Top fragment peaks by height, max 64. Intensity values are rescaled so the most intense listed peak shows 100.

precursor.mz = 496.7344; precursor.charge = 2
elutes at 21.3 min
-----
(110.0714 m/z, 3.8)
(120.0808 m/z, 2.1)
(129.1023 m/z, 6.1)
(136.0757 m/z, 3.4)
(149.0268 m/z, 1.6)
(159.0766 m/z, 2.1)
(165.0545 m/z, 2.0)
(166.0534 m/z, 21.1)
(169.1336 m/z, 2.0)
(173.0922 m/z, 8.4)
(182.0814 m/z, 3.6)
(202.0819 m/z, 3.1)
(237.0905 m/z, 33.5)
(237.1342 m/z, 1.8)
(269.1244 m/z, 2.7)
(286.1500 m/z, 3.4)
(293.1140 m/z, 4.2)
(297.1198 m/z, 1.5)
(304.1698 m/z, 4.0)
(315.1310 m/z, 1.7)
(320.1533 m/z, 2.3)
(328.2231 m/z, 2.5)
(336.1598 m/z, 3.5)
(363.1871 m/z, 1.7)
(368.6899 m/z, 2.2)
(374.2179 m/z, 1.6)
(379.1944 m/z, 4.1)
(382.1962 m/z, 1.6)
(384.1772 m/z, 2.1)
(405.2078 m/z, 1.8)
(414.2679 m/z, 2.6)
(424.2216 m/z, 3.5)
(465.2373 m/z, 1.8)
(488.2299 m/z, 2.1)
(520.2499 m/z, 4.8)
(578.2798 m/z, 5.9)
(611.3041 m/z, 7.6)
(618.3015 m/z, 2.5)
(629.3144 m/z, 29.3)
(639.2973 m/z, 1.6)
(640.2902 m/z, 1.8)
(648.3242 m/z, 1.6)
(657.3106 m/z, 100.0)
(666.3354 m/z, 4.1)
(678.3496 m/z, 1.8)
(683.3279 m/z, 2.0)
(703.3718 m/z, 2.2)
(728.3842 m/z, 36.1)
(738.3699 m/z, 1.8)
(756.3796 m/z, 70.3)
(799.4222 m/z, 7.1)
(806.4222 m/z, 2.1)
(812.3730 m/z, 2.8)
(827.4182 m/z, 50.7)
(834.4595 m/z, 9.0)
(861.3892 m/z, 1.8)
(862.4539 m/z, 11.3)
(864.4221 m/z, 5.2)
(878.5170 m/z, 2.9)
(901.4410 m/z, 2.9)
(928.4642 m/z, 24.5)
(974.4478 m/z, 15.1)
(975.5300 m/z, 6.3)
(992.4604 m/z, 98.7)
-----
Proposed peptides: {"ERFSHVAM(+15.99)": "99%"}
Explained intensity: 74%
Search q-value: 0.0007
Protein match: CCR4-NOT transcription complex subunit 9 (CNOT9, Q92600)
Residues: 204-211
Species: Homo sapiens
Measured neutral mass: 991.454 Da
Residues the ladder does not order: E1-R2, F3-S4
Labelled peaks: 110.07 is immonium H, 120.08 is immonium F, 166.05 is y1, 173.09 is y2-CH4SO, 237.09 is y2, 237.13 is internal HV, 269.12 is b2-NH3, 286.15 is b2, 320.15 is b5-H2O(2+), 336.16 is y3, 405.21 is b7-H2O(2+), 520.25 is b4, 629.31 is a5, 639.30 is b5-H2O, 640.29 is b5-NH3, 657.31 is b5, 728.38 is a6, 738.37 is b6-H2O, 756.38 is b6, 799.42 is a7, 827.42 is b7, 992.46 is p

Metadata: The analysed material came from Homo sapiens. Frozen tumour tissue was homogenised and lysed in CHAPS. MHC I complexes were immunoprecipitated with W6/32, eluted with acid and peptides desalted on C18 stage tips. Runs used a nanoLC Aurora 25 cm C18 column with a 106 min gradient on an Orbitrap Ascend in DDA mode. Experimental condition: material: primary tumor tissue (colon); clinical group: colorectal adenocarcinoma; extract: HLA class I peptides (W6/32 immunoprecipitation). The experiment did not involve protease digestion of the sample. MS/MS acquired on Orbitrap Ascend.